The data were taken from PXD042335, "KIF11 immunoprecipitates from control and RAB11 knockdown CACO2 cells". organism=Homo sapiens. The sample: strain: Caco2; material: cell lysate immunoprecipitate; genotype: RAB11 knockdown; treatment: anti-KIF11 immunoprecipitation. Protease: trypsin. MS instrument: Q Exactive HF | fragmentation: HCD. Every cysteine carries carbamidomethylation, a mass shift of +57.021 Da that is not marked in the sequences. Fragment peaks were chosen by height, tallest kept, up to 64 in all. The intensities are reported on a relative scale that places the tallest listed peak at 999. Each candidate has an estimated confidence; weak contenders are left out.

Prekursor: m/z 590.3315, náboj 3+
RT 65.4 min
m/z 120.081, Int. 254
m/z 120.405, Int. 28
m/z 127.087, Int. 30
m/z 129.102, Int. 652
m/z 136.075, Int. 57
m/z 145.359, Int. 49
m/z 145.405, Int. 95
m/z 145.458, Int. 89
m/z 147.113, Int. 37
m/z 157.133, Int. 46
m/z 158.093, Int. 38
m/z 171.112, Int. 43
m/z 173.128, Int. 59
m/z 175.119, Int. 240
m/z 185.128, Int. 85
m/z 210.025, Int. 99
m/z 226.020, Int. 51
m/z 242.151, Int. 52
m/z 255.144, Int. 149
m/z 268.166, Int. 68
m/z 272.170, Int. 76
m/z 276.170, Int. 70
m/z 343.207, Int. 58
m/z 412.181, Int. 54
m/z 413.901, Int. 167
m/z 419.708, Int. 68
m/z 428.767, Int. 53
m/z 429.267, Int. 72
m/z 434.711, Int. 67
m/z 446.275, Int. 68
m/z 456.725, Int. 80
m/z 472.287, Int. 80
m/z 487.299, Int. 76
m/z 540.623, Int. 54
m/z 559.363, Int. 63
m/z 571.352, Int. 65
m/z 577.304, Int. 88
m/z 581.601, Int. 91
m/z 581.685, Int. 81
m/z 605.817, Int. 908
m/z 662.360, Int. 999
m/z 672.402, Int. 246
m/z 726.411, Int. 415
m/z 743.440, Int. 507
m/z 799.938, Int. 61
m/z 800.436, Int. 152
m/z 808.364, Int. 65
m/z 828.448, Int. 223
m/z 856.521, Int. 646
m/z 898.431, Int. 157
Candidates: {"IGFKLGVRPSQGGEAPR": "firm, 99%"}
Modifications: none; Formula: C78H129N25O22; Mass error: -1.0 ppm; Explained intensity: 49%; Backbone bonds with an ion: 10 of 16; Protein match: Fibronectin (FN1, P02751); Residues the ladder does not order: V7-R8, P9-E14
Identified fragments:
y1	175.12
y2	272.17
y3	343.21
y9	898.43
y11 2+	577.30
y12 2+	605.82
y13 2+	662.36
y14 2+	726.41
y15 2+	799.94
y16 2+	828.45
b2	171.11
b4	446.28
b5	559.36
y1-NH3	158.09
y2-NH3	255.14
int FK	276.17
F immonium	120.08